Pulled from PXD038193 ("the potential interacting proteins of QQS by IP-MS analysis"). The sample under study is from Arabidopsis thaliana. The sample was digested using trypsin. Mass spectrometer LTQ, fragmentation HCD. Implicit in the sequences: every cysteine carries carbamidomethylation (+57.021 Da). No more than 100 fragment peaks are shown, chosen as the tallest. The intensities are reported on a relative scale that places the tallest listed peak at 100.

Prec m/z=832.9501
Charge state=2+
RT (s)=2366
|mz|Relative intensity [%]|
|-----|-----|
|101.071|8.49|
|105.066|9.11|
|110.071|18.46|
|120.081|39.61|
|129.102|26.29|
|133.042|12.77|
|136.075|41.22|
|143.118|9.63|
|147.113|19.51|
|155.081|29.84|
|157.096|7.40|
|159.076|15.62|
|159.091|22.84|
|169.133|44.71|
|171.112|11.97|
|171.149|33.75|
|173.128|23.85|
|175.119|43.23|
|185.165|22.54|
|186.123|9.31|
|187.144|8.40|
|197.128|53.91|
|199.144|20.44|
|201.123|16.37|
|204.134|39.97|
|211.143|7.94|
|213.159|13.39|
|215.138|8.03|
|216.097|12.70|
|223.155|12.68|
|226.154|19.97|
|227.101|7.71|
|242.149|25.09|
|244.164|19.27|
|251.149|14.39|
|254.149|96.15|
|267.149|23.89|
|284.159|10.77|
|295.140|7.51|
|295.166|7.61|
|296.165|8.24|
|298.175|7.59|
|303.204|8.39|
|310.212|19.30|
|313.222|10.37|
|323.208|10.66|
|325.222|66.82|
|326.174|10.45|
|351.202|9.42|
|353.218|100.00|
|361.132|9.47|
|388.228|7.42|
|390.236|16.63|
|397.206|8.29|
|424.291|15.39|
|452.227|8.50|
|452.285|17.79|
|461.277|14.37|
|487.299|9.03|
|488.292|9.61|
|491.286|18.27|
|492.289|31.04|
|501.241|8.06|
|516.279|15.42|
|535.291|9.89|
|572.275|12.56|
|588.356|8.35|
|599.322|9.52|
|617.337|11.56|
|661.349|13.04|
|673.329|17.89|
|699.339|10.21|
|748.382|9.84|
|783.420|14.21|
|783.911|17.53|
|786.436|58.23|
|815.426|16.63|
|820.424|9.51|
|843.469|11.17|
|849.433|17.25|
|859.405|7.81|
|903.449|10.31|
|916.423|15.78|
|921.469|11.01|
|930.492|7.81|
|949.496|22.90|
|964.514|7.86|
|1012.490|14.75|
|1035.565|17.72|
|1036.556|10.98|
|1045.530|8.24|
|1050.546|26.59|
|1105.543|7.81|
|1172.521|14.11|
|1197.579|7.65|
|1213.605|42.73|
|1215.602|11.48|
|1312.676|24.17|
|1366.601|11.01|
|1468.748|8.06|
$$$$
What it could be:
* VPGVVYTYPEVASVGK (0.99)
PTMs: none
Molecular formula: C78H121N17O23
Monoisotopic mass: 1663.8821 Da
Precursor error: +2.1 ppm
Share of listed intensity explained: 44%
Bond coverage: 14 of 15
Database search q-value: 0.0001
Observed mass: 1663.886 Da
Stretches of unproven order: P9-E10
Identified fragments: y1+ at 147.113 | y2+ at 204.134 | y3+ at 303.204 | y4+ at 390.236 | y5+ at 461.277 | y8+ at 786.436 | y9+ at 949.496 | y10+ at 1050.546 | y11+ at 1213.605 | y12+ at 1312.676 | y15++ at 783.420 | b2+ at 197.128 | b3+ at 254.149 | b4+ at 353.218 | b5+ at 452.285 | b10+ at 1105.543 | y1-H2O+ at 129.102 | y2-H2O+ at 186.123 | a2+ at 169.133 | a3+ at 226.154 | a4+ at 325.222 | a5+ at 424.291 | int PEVA at 397.206 | int PGVVY at 516.279 | Y immonium at 136.075